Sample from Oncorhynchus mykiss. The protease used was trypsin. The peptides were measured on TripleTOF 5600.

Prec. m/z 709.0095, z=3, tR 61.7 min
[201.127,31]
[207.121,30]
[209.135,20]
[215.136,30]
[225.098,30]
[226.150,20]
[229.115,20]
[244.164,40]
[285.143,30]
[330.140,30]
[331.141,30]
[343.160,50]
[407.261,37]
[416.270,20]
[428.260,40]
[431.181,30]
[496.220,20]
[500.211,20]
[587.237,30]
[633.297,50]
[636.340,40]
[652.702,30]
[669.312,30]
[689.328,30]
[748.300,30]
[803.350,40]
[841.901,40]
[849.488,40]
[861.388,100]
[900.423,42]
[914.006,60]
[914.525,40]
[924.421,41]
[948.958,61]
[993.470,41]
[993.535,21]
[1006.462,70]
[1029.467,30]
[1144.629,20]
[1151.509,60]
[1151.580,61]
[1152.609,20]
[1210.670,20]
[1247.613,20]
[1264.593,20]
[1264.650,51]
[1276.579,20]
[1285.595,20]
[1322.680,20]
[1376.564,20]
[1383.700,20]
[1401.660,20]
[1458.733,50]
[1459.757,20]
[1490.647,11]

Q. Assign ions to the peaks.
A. {"y3 +LFK": 407.261, "y5 +ND": 636.340, "y8 +DEL": 993.470, "y10 +GT": 1151.580, "y11 +I": 1264.650, "y13 +GH": 1458.733, "y15++ +SH": 841.901, "y17++ +VD": 948.958, "y18++ +D": 1006.462, "b2 +ID": 229.115, "b8": 861.388, "y11-NH3": 1247.613, "y12-H2O": 1383.700, "a2": 201.127, "int. LND": 343.160}

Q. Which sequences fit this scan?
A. IDVDSHGHIGTDELNDLFK [0.99]